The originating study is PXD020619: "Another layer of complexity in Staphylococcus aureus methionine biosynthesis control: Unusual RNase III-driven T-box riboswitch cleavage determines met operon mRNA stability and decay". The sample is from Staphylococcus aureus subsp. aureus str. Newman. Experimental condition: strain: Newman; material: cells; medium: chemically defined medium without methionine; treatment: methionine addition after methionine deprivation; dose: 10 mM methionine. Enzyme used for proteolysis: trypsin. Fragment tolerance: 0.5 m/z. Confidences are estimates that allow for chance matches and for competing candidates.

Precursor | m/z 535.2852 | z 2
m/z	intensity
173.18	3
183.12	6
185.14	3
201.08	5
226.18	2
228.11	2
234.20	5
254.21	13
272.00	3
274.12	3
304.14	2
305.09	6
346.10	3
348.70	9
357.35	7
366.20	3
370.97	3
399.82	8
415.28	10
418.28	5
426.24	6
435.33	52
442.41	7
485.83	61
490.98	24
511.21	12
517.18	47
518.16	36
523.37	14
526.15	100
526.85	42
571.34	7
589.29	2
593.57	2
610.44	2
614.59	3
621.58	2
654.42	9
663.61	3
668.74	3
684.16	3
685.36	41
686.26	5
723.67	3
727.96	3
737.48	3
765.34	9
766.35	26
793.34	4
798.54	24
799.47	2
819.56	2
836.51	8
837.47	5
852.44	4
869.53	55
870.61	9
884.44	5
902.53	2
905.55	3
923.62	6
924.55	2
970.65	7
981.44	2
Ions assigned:
234.20 y2
442.41 y4
571.34 y5
685.36 y6
798.54 y7
399.82 y7++
869.53 y8
435.33 y8++
970.65 y9
485.83 y9++
201.08 b2
765.34 b7
836.51 b8
923.62 b9
852.44 y8-NH3
183.12 b2-H2O
254.21 b3-H2O
610.44 b6-H2O
819.56 b8-NH3
905.55 b9-H2O
173.18 a2
357.35 a4
737.48 a7
526.15 precursor-H2O++
686.26 y6 13C
799.47 y7 13C
837.47 b8 13C
870.61 y8 13C
924.55 b9 13C
Peptide candidates:
1. VTALNEHASK, probability 0.99
Formula: C45H76N14O16
Calculated mass: 1068.5564 Da
Bonds covered: 9 of 9
Precursor neutral mass: 1068.556 Da